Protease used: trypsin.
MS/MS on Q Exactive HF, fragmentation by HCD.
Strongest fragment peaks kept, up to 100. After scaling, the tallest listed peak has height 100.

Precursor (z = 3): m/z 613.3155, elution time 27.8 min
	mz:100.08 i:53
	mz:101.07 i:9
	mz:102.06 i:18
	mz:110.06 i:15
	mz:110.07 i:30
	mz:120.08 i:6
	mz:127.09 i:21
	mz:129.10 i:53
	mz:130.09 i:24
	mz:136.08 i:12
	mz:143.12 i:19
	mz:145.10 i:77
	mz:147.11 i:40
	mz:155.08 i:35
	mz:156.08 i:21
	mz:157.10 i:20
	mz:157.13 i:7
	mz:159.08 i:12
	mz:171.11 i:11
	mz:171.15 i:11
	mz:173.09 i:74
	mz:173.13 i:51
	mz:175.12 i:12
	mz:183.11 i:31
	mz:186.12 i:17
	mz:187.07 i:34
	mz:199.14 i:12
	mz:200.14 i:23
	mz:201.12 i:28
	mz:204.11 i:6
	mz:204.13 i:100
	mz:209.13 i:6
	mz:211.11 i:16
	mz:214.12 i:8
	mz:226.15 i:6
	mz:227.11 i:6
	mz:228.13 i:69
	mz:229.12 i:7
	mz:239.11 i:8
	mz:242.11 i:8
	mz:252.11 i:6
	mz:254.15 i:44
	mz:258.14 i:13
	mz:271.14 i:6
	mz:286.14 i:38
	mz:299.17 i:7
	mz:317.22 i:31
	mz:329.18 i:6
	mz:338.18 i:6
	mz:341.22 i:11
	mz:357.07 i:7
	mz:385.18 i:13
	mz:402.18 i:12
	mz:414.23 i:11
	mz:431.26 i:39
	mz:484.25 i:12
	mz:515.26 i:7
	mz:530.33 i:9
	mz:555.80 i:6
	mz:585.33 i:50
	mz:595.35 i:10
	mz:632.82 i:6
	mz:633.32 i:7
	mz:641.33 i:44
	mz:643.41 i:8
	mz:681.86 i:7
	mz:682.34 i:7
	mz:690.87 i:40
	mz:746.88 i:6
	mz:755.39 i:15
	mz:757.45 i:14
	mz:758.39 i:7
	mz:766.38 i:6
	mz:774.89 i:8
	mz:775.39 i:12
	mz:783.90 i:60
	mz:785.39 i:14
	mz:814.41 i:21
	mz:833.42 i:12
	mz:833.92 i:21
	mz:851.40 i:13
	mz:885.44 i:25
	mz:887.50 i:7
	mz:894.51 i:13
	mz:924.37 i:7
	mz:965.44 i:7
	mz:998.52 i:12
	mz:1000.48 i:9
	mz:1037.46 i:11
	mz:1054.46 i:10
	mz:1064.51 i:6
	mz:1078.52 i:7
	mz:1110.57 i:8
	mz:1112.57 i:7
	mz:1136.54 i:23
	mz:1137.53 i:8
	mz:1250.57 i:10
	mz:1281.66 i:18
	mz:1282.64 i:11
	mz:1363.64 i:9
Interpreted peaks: 147.11 = y1 +K | 204.13 = y2 +G | 317.22 = y3 +I | 431.26 = y4 +N | 530.33 = y5 +V | 643.41 = y6 +L | 757.45 = y7 +N | 894.51 = y8 +H | 1110.57 = y10 +SE | 555.80 = y10 2+ | 1281.66 = y12 +GN | 641.33 = y12 2+ | 690.87 = y13 2+ +V | 755.39 = y14 2+ +E | 783.90 = y15 2+ +G | 833.42 = y16 2+ +V | 173.09 = b2 +AT | 329.18 = b4 +VG | 129.10 = y1-H2O | 130.09 = y1-NH3 | 186.12 = y2-H2O | 414.23 = y4-NH3 | 632.82 = y12-NH3 2+ | 681.86 = y13-H2O 2+ | 682.34 = y13-NH3 2+ | 746.88 = y14-NH3 2+ | 774.89 = y15-H2O 2+ | 775.39 = y15-NH3 2+ | 155.08 = b2-H2O | 254.15 = b3-H2O | 145.10 = a2 | 143.12 = IG-CO internal | 157.10 = VG internal | 159.08 = GE-CO internal | 171.11 = IG internal | 173.13 = TV-CO internal | 183.11 = TV-H2O internal | 187.07 = GE internal | 200.14 = NL-CO internal | 201.12 = TV internal | 211.11 = EV-H2O internal | 214.12 = VN internal | 228.13 = NL internal | 229.12 = EV internal | 252.11 = HN internal | 258.14 = TVG internal | 271.14 = VGN internal | 286.14 = VGE internal | 102.06 = immonium E | 110.07 = immonium H | 633.32 = y12-NH3 2+ isotope | 833.92 = y16 2+ isotope
Suggested sequence: ATVGEVGNSEHNLVNIGK
How sure: 99%
Competing matches: none found
PTMs: none
Chemical formula: C77H128N24O28
Monoisotopic mass: 1836.9330 Da
Cleavage: one end was not made by the enzyme
Order not fixed by the main ion series: A1-T2, G7-N8, S9-E10